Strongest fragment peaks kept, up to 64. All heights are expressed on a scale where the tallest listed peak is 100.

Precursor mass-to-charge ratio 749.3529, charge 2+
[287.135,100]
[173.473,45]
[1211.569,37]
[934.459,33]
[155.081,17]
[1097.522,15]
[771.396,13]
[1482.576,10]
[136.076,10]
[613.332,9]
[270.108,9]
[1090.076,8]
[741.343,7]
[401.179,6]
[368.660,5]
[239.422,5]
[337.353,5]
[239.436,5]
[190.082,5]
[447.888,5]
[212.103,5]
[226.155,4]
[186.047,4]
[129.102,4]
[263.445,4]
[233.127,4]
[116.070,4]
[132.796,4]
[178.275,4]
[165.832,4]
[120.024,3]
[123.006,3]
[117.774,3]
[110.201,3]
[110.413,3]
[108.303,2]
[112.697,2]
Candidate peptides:
1. KAAEAAASAYYNPGN, probability 90%
Molecular formula: C65H96N18O23
Calculated monoisotopic mass: 1496.6896 Da
Error: +1.1 ppm
Matched intensity: 63%
Backbone bonds with an ion: 6 of 14
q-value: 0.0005
Measured neutral mass: 1496.691 Da
Residues whose order the peaks leave open: K1-A7, S8-A9, G14-N15
Fragment assignments:
190.082	y2
287.135	y3
401.179	y4
613.332	b7
771.396	b9
934.459	b10
1097.522	b11
1211.569	b12
270.108	y3-NH3
155.081	int(PG)
212.103	int(NP)
136.076	imm(Y)

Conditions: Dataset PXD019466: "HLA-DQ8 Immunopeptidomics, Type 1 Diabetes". The material is from Homo sapiens. The sample: material: B lymphoblastoid cells (EBV-transformed), HLA-DQ8 immunopurified peptides; extract: anti-HLA-DQ immunoaffinity, acid elution. These are peptides measured without any protease digest. Measured on Orbitrap Fusion.